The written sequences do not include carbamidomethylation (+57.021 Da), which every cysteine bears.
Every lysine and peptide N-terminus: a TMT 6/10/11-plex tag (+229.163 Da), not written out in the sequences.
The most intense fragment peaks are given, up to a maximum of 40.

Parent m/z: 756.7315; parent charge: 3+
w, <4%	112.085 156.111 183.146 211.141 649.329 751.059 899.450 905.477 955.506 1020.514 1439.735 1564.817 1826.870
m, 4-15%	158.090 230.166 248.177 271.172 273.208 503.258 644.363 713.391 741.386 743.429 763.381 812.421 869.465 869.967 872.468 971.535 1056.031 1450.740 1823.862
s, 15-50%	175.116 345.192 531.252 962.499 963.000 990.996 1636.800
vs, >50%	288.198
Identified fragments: 175.116 (y1) | 288.198 (y2) | 644.363 (y6) | 743.429 (y7) | 872.468 (y8) | 971.535 (y9) | 962.499 (y18(2+)) | 345.192 (b1) | 531.252 (b3) | 741.386 (b5) | 812.421 (b6) | 899.450 (b7) | 649.329 (b10(2+)) | 763.381 (b12(2+)) | 990.996 (b17(2+)) | 158.090 (y1-NH3) | 271.172 (y2-NH3) | 1439.735 (y13-NH3) | 503.258 (a3) | 713.391 (a5) | 751.059 (prec-NH3(3+)) | 183.146 (int(PL-CO)) | 211.141 (int(PL)) | 112.085 (Imm-R-NH3) | 230.166 (intact tag) | 963.000 (y18(2+)+i)
Assignment: N[Deamidated]GEPLASQNRVEVLAGDLR
Conf.: confident, 99%
Other candidates: none
Modified residues: deamidation on N1
Molecular formula: C93[13C]4H163N28[15N]O33
Monoisotopic mass: 2267.2073 Da
Error: -15.2 ppm
Cleavages seen: 11 of 18
Taxon: Mus musculus

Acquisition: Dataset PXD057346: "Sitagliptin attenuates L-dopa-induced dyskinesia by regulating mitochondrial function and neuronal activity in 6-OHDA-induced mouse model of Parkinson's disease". Species sampled: Mus musculus. The sample: run type: fraction series; material: striatum; mixed conditions: vehicle + L-dopa and sitagliptin + L-dopa; fraction: fraction 05. Protease: trypsin. The measurements used Orbitrap Exploris 240 as the mass spectrometer and HCD for fragmentation.